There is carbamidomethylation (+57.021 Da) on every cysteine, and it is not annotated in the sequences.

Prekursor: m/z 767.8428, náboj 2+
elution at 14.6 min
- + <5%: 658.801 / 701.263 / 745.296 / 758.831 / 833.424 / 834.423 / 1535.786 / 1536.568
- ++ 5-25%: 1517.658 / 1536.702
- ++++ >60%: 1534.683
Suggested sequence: RGEEDDTSGHYLR
ID confidence: uncertain
Matched peaks: y7 (833.42), parent-H2O++ (758.83), parent (1534.68)

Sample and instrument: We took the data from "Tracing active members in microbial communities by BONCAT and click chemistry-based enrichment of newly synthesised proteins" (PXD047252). The study's record names Saccharomyces cerevisiae and Escherichia coli str. K-12 substr. W3110. The sample: extract: newly synthesised protein eluate (amino acid-blocked streptavidin beads). Enzyme: trypsin. Spectra from Bruker Daltonics timsTOF series.